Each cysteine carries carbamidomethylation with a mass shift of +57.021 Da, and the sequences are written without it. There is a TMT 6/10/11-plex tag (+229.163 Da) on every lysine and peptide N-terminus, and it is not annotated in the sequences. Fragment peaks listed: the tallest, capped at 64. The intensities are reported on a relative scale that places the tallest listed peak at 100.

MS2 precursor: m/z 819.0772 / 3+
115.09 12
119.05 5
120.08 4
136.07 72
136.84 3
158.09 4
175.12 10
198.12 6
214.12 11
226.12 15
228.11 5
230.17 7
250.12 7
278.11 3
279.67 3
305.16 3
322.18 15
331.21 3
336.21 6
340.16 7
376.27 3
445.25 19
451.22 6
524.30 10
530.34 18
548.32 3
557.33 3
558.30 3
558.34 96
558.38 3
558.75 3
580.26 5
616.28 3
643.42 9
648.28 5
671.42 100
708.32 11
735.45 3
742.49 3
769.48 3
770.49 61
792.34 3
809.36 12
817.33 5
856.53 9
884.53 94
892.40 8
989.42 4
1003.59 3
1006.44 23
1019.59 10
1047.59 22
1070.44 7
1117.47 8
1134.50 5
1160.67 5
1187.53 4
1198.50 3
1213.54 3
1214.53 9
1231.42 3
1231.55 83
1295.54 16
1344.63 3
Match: TNLIVNYLPQNM(ox)TQEEFR
Confidence: 99%
Mods: oxidation on M12
Chemical formula: C105[13C]4H172N27[15N]O34S
Protein's organism: Mus musculus
Observed mass: 2454.210 Da
Stretches of unproven order: N11-M12
Fragment annotation: F immonium at 120.08, Y immonium at 136.07, y1-NH3 at 158.09, y1 at 175.12, int VN at 214.12, y3++ at 226.12, tag ion at 230.17, int NY-CO at 250.12, int NY at 278.11, y2-NH3 at 305.16, y2 at 322.18, b1 at 331.21, int PQN at 340.16, b2 at 445.25, y3 at 451.22, a3 at 530.34, b3 at 558.34, y4 at 580.26, y10-CH4SO++ at 616.28, a4 at 643.42, y10++ at 648.28, b4 at 671.42, y5 at 708.32, a5 at 742.49, b5 at 770.49, y6-NH3 at 792.34, y6 at 809.36, a6 at 856.53, b6 at 884.53, y7-CH4SO at 892.40, y8-CH4SO at 1006.44, a7 at 1019.59, b7 at 1047.59, y8 at 1070.44, y9-CH4SO at 1134.50, b8 at 1160.67, y9 at 1198.50, y10-CH4SO at 1231.55, y10 at 1295.54, y11-CH4SO at 1344.63

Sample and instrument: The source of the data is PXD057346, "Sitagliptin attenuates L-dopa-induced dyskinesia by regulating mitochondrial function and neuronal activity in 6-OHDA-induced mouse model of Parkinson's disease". The sample under study is from Mus musculus. Experimental condition: run type: fraction series; material: striatum; mixed conditions: vehicle + L-dopa and sitagliptin + L-dopa; fraction: fraction 09. Proteolytic enzyme: trypsin. Fragmentation: HCD; instrument: Orbitrap Exploris 240.